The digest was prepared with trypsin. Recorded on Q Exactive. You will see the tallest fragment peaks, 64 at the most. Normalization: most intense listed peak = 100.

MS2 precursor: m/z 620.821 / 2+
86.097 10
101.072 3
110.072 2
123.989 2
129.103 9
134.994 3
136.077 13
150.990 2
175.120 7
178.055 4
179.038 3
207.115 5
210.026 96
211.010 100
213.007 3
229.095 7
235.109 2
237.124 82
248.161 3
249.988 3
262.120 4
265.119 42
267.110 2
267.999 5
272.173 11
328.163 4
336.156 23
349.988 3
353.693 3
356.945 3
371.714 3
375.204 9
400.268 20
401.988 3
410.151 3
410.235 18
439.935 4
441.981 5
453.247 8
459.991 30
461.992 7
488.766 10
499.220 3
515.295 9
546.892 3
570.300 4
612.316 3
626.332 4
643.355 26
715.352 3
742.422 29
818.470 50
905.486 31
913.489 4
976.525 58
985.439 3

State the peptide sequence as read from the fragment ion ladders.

The precursor m/z of 620.821 at charge 2+ translates to a neutral mass of 1239.627 Da.

The y series goes from the C-terminus, and its starting value is water plus a proton (19.018):
y1 175.120: +156.102 = R
y2 272.173: +97.053 = P
y3 400.268: +128.095 = K
y4 515.295: +115.027 = D
y5 643.355: +128.060 = Q
y6 742.422: +99.067 = V
y7 905.486: +163.064 = Y
y8 976.525: +71.039 = A
MH+ - last y ion: 264.11 = a mass that would fit T + Y

The b series is read from the N-terminus and starts from a proton (1.007):
b2 265.119: +264.112 = a mass that would fit T + Y
b3 336.156: +71.037 = A
b4 499.220: +163.064 = Y

Partial sequence: [264.112]AYVQDKPR.

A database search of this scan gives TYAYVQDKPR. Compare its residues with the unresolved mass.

Gap 264.112 -> TY (264.111)
The whole peptide comes to 1239.625 Da, against 1239.627 measured.

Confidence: firm
Peak identities: 101.072 (immonium Q), 136.077 (immonium Y), 175.120 (y_1), 207.115 (YA-CO internal), 235.109 (YA internal), 237.124 (a_2), 265.119 (b_2), 272.173 (y_2), 336.156 (b_3), 371.714 (y_6(2+)), 400.268 (y_3), 453.247 (y_7(2+)), 488.766 (y_8(2+)), 499.220 (b_4), 515.295 (y_4), 570.300 (y_9(2+)), 626.332 (y_5-NH3), 643.355 (y_5), 742.422 (y_6), 905.486 (y_7), 976.525 (y_8)